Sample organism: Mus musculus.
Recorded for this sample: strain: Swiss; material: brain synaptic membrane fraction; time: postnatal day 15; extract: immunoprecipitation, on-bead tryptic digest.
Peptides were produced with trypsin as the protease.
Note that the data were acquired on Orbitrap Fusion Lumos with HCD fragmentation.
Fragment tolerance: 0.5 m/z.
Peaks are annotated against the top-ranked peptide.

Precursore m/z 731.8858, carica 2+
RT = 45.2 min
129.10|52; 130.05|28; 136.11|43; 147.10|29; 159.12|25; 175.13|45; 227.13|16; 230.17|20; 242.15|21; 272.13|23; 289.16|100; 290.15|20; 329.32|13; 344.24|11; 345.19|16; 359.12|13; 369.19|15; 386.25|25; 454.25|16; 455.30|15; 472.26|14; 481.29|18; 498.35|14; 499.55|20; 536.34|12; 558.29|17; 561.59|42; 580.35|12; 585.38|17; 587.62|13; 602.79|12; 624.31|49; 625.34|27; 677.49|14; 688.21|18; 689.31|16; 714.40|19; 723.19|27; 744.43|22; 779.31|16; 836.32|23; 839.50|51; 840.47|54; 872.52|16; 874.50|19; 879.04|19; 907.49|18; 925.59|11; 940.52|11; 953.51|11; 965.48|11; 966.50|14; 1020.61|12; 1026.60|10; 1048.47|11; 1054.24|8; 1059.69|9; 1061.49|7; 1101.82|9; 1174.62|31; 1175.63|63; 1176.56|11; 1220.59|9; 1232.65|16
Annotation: 175.13 [y1 +R]; 289.16 [y2 +N]; 624.31 [y5 +GYD]; 965.48 [y8 +LLD]; 561.59 [y9++ +R]; 227.13 [b2 +IL]; 498.35 [b4 +DR]; 839.50 [b7 +LLD]; 1059.69 [b9 +GY]; 1174.62 [b10 +D]; 272.13 [y2-NH3]; 481.29 [b4-NH3]; 723.19 [p-H2O++]; 136.11 [Y immonium]; 625.34 [y5 isotope]
Possible sequences:
1. ILDRLLDGYDNR (confidence 99%)
Elemental formula: C63H103N19O21; Calculated mass: 1461.7576 Da; Error: -0.4 ppm; Matched intensity: 36%; Backbone bonds with an ion: 7 of 11; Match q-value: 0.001; Precursor neutral mass: 1461.757 Da; Order not fixed by the main ion series: L5-D7, G8-Y9